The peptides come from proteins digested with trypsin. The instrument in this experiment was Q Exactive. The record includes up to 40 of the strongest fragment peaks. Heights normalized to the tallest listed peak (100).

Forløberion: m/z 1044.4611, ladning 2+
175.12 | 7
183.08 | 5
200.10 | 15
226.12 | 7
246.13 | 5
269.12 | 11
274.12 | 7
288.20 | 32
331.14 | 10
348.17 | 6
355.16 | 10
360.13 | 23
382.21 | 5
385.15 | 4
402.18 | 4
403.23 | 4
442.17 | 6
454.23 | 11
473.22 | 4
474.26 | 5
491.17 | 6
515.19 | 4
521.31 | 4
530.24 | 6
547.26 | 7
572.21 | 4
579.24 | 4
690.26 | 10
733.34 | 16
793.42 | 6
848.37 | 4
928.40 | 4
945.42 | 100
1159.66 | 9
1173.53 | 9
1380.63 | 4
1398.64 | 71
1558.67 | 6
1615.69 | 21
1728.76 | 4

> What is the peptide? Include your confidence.
AQC(+57.02)LGC(+57.02)PQEVPDNSEDLR
Confidence in the match: 0.99

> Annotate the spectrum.
ion	m/z
y8	945.42
y12	1398.64
y2	288.20
b3	360.13
y14	1615.69
y6	733.34
b2	200.10
PQEV internal	454.23
b6	690.26
C(+57.02)LG internal	331.14
PQE internal	355.16
y10	1173.53
PQ internal	226.12
C(+57.02)L internal	274.12
y1	175.12
y13	1558.67
C(+57.02)LGC(+57.02) internal	491.17
b5	530.24
C(+57.02)L-28 internal	246.13
b2-17	183.08
y3	403.23
QC(+57.02)L internal	402.18
y8-17	928.40
b4	473.22
C(+57.02)PQE internal	515.19
y12-18	1380.63
y7	848.37